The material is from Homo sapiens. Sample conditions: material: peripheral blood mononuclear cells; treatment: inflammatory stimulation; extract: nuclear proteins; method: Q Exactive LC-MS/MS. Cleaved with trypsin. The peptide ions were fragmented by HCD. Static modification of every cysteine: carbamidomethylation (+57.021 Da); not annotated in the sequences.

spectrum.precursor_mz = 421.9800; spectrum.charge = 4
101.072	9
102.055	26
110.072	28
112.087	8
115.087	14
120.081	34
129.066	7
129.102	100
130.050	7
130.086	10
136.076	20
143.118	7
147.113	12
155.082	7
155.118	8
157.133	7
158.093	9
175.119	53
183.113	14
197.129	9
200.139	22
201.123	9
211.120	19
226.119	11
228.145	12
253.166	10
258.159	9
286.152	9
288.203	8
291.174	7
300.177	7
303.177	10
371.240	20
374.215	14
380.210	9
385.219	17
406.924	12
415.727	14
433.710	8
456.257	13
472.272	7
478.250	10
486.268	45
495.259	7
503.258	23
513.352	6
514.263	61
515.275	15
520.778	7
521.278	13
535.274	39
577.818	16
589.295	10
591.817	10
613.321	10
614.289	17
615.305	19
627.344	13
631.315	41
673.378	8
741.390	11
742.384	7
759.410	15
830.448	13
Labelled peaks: 175.12 = y1, 303.18 = y2, 374.22 = y3, 503.26 = y4, 631.32 = y5, 759.41 = y6, 380.21 = y6^2, 830.45 = y7, 415.73 = y7^2, 472.27 = y8^2, 385.22 = b3, 514.26 = b4, 627.34 = b5, 158.09 = y1-NH3, 286.15 = y2-NH3, 614.29 = y5-NH3, 520.78 = y9-H2O^2, 253.17 = b2-NH3, 486.27 = a4, 101.07 = Imm-Q, 102.06 = Imm-E, 112.09 = Imm-R-NH3
Likeliest peptide: LRDEIN[+0.9840]LAKQEAQR [0.90] or LRDEINLAKQEAQR picked at isotope +1 [0.10]
Formula: C70H121N23O25
Calculated monoisotopic mass: 1683.8904 Da
Precursor error: +0.3 ppm
Cleavages seen: 11 of 13
Source protein: Stromal interaction molecule 1 (STIM1, Q13586)
Organism: Homo sapiens
Observed mass: 1683.891 Da